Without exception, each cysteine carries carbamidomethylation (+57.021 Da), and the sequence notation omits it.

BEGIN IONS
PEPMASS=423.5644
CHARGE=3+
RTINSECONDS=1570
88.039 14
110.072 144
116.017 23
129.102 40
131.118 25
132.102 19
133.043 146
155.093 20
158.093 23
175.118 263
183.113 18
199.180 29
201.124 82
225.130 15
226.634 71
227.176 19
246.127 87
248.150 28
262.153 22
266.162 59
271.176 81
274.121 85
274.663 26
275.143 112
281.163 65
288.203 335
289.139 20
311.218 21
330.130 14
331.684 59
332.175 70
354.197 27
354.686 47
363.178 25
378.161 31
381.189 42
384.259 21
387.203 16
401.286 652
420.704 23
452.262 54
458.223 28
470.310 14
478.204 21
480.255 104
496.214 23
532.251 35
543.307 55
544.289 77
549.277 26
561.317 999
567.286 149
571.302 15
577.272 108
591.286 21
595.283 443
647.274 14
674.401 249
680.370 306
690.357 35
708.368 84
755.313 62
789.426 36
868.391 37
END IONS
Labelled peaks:
  88.04 imm. D
  110.07 imm. H
  133.04 imm. C(cam)
  158.09 y1-NH3
  175.12 y1
  199.18 internal II-CO
  227.18 internal II
  246.13 internal LC-CO
  248.15 b2-H2O
  266.16 b2
  271.18 y2-NH3
  274.12 internal LC
  281.16 y4^2+
  288.20 y2
  289.14 b5-H2O^2+
  330.13 internal DVD
  354.69 b6^2+
  363.18 b3-H2O
  381.19 b3
  384.26 y3-NH3
  387.20 internal LCI
  401.29 y3
  452.26 a4
  458.22 internal KDVD
  480.26 b4
  543.31 y4-H2O
  544.29 y4-NH3
  561.32 y4
  567.29 a5
  577.27 b5-H2O
  595.28 b5
  674.40 y5
  680.37 a6
  690.36 b6-H2O
  708.37 b6
  789.43 y6
  868.39 b7
Best hit: HKDVDLCIIR
P(correct): 0.99
Chemical formula: C54H93N17O16S | Calculated monoisotopic mass: 1267.6707 Da | Explained intensity: 84% | Bond coverage: 8 of 9 | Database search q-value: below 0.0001 | Taxon: Sordaria macrospora | Measured neutral mass: 1267.671 Da | Order not shown by the fragments: H1-K2

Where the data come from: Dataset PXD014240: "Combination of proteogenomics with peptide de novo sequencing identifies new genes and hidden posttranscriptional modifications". The sample material stems from Sordaria macrospora. Recorded for this sample: strain: R19027 (wild type); genotype: wild type; genome: PRJNA391581; material: mycelium; time: 7 days; medium: BMM liquid medium; method: trypsin digestion, pH 8. The proteins were cleaved with trypsin.